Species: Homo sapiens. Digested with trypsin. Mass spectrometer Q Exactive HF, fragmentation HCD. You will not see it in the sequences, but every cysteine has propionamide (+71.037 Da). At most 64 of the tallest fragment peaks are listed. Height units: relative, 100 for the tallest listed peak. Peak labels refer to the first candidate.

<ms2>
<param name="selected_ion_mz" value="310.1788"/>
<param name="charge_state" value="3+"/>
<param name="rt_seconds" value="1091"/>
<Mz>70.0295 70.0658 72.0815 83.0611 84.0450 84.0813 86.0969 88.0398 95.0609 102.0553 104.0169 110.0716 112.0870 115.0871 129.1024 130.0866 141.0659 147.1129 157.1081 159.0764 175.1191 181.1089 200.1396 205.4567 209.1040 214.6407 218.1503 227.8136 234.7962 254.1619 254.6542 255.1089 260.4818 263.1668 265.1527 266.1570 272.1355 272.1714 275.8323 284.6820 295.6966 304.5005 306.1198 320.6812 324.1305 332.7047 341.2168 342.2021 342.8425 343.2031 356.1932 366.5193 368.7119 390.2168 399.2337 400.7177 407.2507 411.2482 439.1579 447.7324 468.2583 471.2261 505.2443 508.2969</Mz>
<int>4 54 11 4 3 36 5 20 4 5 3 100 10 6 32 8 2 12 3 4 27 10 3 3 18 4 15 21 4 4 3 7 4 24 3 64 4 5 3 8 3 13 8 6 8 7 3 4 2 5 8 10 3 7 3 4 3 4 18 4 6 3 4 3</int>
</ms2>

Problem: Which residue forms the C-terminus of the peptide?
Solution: Lysine (K)

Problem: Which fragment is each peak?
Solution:
| m/z | ion |
|---|---|
| 70.07 | P immonium |
| 72.08 | V immonium |
| 84.08 | K-17 immonium |
| 88.04 | a1 |
| 112.09 | R-17 immonium |
| 129.10 | y1-18 |
| 130.09 | y1-17 |
| 147.11 | y1 |
| 200.14 | y2-18 |
| 218.15 | y2 |
| 265.15 | y5^2 |
| 304.50 | p-17^3 |
| 343.20 | y6^2 |
| 356.19 | b6^2 |
| 407.25 | y7^2 |
| 468.26 | internal RPVD |

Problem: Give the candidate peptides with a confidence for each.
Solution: {"DKRPVDAK": "very strong"}

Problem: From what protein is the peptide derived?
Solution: Elongin-A (ELOA, Q14241), residues 251 to 258.